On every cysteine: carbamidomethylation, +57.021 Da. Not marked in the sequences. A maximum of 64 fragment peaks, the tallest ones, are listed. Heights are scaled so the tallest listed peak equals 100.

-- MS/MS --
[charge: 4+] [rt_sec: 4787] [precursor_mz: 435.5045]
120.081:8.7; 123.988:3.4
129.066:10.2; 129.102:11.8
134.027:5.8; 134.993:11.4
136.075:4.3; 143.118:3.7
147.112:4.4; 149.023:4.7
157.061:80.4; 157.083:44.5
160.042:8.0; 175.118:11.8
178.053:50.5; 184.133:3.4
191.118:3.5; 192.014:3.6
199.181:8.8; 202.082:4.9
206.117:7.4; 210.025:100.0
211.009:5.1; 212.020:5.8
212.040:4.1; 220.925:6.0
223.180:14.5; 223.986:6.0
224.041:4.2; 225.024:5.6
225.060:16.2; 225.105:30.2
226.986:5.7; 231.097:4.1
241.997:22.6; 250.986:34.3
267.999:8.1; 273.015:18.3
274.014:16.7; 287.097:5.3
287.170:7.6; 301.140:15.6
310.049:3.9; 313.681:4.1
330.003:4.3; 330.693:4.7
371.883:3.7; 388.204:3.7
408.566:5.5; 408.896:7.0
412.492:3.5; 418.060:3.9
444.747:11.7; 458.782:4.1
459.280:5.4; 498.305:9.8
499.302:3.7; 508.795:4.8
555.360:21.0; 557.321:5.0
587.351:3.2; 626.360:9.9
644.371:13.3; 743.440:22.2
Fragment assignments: y1 (175.118); b5 2+ (313.681); y5 2+ (330.693); y9 3+ (371.883); y6 2+ (388.204); y7 2+ (444.747); b4 (498.305); y8 2+ (508.795); y9 2+ (557.321); b5 (626.360)
Possible sequences:
#1 LRLDQPKLDEVTRR (confidence 90%)
Modified residues: none; Precursor error: +2.3 ppm; Intensity explained: 9%; Backbone bonds with an ion: 7 of 13; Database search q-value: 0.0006; Measured neutral mass: 1737.989 Da; Order taken from the database: L1-D4, E10-R13

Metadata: The study covers Homo sapiens and Mus musculus. Protease for the digest: trypsin. The mass spectrometer was Q Exactive.